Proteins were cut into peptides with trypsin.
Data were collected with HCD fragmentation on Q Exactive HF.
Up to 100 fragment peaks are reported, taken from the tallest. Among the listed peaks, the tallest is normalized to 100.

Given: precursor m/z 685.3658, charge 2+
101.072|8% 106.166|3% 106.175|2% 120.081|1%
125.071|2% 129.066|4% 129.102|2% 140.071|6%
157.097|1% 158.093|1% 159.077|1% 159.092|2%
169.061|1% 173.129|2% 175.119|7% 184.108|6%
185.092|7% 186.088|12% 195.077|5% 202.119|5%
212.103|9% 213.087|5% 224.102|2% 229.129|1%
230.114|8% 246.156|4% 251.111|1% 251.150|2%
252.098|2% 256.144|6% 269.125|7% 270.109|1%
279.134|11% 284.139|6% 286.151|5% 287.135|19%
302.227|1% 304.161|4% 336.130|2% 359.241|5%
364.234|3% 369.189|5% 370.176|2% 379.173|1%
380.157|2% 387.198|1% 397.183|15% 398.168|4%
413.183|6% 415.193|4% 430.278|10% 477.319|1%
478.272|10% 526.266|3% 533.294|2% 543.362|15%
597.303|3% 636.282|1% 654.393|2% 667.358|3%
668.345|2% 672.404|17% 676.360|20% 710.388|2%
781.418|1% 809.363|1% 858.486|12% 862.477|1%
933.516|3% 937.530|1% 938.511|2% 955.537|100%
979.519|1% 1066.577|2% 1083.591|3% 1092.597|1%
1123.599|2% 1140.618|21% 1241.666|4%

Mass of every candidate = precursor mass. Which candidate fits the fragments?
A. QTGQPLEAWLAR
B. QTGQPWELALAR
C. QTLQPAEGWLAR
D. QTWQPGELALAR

B, which is QTGQPWELALAR. Matching the b and y ions to the spectrum gives 12 for A, 15 for B, 6 for C and 9 for D.

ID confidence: near certain, 99%
Labelled peaks: 101.072 (a1); 158.093 (y1-NH3); 159.077 (internal TG); 159.092 (immonium W); 175.119 (y1); 186.088 (internal GQ); 202.119 (a2); 212.103 (b2-H2O); 213.087 (b2-NH3); 229.129 (y2-NH3); 230.114 (b2); 246.156 (y2); 256.144 (internal PW-CO); 269.125 (b3-H2O); 270.109 (b3-NH3); 284.139 (internal PW); 287.135 (b3); 359.241 (y3); 387.198 (a4); 397.183 (b4-H2O); 398.168 (b4-NH3); 413.183 (internal PWE); 415.193 (b4); 430.278 (y4); 478.272 (y8++); 526.266 (internal PWEL); 533.294 (y9-H2O++); 543.362 (y5); 597.303 (internal PWELA); 654.393 (y6-H2O); 672.404 (y6); 676.360 (p-H2O++); 710.388 (internal PWELAL); 809.363 (b7-H2O); 858.486 (y7); 937.530 (y8-H2O); 938.511 (y8-NH3); 955.537 (y8); 1066.577 (y9-NH3); 1083.591 (y9); 1123.599 (y10-NH3); 1140.618 (y10); 1241.666 (y11)